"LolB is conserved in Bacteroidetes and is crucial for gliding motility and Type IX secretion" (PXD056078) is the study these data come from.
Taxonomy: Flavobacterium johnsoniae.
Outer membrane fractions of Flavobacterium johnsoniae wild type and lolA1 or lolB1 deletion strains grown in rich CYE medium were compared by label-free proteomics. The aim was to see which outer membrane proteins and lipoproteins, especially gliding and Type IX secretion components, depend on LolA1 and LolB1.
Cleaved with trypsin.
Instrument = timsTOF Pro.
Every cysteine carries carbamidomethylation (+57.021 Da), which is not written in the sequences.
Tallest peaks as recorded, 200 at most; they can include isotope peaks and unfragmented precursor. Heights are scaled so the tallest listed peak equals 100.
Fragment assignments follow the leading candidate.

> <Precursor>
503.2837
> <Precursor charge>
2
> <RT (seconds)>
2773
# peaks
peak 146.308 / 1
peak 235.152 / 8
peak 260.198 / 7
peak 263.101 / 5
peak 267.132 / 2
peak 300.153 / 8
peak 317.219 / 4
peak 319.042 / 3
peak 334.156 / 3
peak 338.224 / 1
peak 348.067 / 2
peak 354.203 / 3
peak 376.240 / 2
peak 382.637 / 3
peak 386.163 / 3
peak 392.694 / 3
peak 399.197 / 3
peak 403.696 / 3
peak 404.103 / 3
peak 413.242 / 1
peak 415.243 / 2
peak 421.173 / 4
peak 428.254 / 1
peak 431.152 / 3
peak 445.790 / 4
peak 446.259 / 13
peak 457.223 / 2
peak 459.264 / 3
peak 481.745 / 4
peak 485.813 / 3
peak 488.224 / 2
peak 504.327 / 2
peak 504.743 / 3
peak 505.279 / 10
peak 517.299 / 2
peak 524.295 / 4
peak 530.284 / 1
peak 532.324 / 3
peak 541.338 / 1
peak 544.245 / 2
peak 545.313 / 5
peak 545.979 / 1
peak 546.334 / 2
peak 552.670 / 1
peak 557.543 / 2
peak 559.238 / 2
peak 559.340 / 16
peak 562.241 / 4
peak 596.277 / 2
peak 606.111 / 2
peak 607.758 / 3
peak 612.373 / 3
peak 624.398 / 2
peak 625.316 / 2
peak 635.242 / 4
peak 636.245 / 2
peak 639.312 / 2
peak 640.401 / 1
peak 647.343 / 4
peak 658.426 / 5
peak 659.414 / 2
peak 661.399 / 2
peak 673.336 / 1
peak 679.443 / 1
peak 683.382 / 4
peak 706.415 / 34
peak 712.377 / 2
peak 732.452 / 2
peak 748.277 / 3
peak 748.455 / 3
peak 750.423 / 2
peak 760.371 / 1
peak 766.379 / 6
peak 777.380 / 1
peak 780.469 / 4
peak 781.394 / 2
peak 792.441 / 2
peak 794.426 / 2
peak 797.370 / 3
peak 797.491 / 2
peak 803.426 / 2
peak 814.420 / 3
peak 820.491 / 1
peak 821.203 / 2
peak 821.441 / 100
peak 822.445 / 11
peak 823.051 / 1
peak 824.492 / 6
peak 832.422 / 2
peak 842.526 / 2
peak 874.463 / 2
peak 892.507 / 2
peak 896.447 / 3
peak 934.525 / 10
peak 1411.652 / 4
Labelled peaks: y2 +LK (260.20), y3 +G (317.22), y4 +E (446.26), y5 +L (559.34), y6 +F (706.42), y7 +D (821.44), y8 +L (934.53), b3 +ALD (300.15), y4-H2O (428.25), y5-H2O (541.34), y7-H2O (803.43), int. DF (263.10), int. LEGL (413.24), y7+i (822.45)
Candidate: ALDFLEGLK
Certainty: 99%
Modifications: none
Calculated monoisotopic mass: 1004.5542 Da
Precursor error: -1.4 ppm
Bonds covered: 7 of 8
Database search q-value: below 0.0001
Measured neutral mass: 1004.553 Da
Order not shown by the fragments: L8-K9